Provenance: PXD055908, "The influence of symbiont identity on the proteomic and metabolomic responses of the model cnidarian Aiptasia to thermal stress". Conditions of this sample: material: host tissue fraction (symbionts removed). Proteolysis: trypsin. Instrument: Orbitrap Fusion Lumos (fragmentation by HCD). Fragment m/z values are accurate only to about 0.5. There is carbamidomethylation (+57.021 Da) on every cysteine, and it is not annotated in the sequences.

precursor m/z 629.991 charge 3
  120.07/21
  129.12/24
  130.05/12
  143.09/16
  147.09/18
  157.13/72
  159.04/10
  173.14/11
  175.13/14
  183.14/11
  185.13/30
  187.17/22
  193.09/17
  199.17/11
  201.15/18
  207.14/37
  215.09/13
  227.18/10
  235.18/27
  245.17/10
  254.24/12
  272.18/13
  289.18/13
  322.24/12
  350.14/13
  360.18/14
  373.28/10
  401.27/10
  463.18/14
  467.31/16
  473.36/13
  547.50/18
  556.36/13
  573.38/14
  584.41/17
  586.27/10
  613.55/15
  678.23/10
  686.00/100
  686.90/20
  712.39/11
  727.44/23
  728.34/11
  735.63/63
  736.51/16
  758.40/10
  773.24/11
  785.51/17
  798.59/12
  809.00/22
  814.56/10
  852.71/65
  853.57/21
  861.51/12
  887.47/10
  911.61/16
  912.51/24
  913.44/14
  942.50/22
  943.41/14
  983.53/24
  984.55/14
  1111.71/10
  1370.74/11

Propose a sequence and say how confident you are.
AISFVGSDQAGKFIYER
Estimated probability: 0.99

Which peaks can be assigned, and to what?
{"Imm-F": 120.07, "a2 or y1-18": 157.13, "y1": 175.13, "b2": 185.13, "b3-18": 254.24, "b3": 272.18, "b4-18": 401.27, "y3": 467.31, "y9^2+": 556.36, "y12^2+": 686.00, "y5": 727.44, "y5 isotope": 728.34, "y13^2+": 735.63, "y14^2+": 809.00, "y15^2+": 852.71, "b9-18": 887.47, "y7": 912.51, "y7 isotope": 913.44, "y8": 983.53, "y8 isotope": 984.55, "y9": 1111.71, "y12": 1370.74}

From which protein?
methylmalonate-semialdehyde dehydrogenase (CoA acylating) (A0A913X591), residues 244 to 260.

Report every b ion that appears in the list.
b2 and b3.

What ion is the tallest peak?
The peak at m/z 686.00 belongs to y12^2+, i.e. the last 12 residues (GSDQAGKFIYER), charge 2+.